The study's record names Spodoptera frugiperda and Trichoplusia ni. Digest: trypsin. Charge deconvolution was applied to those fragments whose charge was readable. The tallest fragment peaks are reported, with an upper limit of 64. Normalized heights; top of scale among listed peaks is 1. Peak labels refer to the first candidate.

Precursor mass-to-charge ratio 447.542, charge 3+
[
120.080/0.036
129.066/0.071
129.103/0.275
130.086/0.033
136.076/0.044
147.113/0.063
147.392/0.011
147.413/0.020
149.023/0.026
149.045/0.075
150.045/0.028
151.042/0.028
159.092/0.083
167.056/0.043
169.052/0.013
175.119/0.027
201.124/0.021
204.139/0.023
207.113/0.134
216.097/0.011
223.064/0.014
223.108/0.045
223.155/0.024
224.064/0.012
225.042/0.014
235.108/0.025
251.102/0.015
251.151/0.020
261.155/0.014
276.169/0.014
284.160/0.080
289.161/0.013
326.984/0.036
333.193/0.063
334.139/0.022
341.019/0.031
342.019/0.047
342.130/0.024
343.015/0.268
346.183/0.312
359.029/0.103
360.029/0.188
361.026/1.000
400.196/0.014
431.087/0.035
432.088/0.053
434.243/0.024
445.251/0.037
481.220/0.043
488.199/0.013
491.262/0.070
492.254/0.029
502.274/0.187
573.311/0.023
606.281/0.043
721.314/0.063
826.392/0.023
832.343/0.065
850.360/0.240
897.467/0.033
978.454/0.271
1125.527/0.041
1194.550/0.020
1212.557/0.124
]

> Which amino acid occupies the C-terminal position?
It is lysine (K).

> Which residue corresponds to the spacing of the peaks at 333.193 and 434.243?
The spacing of 101.050 matches threonine (T), whose residue mass is 101.048.

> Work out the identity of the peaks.
y1+ = 147.11, y2+ = 333.19, y3+ = 434.24, y6+ = 721.31, y8+ = 978.45, y9+ = 1125.53, y10+ = 1212.56, b2+ = 129.07, b3+ = 216.10, b5+ = 491.26, b8+ = 850.36, y1-H2O+ = 129.10, y1-NH3+ = 130.09, y8-NH3++ = 481.22, y10-H2O+ = 1194.55, b8-H2O+ = 832.34, int(KEDD) = 488.20, immonium F = 120.08, immonium W = 159.09

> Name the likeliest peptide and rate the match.
GASFKEDDGTWK (very strong)

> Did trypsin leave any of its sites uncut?
missed=1; after K5.

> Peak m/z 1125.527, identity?
The ion observed at m/z 1125.527 is y9+. It represents the last 9 residues (FKEDDGTWK), charge 1+.

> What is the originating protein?
Synaptosomal-associated protein (LOC118275813, A0A9R0DE45, Spodoptera frugiperda), residues 101 to 112 (shared; other genes: 2).